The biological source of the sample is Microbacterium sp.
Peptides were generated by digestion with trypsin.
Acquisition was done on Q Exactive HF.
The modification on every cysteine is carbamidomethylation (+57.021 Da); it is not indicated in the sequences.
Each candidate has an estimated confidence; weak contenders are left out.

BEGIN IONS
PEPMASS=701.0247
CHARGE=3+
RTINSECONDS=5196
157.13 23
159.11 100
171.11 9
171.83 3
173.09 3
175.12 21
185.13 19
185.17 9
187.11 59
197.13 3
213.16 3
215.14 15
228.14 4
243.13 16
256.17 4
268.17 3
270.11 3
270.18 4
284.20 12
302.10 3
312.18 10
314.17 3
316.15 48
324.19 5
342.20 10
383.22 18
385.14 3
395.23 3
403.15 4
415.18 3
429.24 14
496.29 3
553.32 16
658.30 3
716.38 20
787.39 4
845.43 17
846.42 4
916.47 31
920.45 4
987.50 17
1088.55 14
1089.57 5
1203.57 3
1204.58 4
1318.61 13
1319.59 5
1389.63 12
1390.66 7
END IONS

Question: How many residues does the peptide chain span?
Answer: 20 residues.

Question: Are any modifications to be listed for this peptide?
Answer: The answer is no.

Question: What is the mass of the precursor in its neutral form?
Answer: The value is 2100.052 Da, the product of (m/z − 1.00728) and 3.

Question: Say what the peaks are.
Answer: 175.12 y1 | 312.18 y2 | 383.22 y3 | 496.29 y4 | 553.32 y5 | 716.38 y6 | 845.43 y7 | 916.47 y8 | 987.50 y9 | 1088.55 y10 | 1203.57 y11 | 1318.61 y12 | 1389.63 y13 | 787.39 y15(2+) | 187.11 b2 | 316.15 b3 | 429.24 b4 | 159.11 a2 | 157.13 internal-AL-CO | 171.11 internal-VA | 173.09 internal-TA | 185.13 internal-AL | 185.17 internal-LV-CO | 213.16 internal-LV | 215.14 internal-EL-CO | 243.13 internal-EL | 256.17 internal-ALA | 284.20 internal-LVA | 302.10 internal-ADD | 324.19 internal-VEL-H2O | 342.20 internal-VEL | 403.15 internal-ADDT | 415.18 internal-LADD | 1204.58 y11 iso1

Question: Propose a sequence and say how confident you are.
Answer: SVELVALADDTAAEYGIAHR
Posterior probability: 0.99
Other candidates: -

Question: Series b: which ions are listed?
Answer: b2, b3 and b4.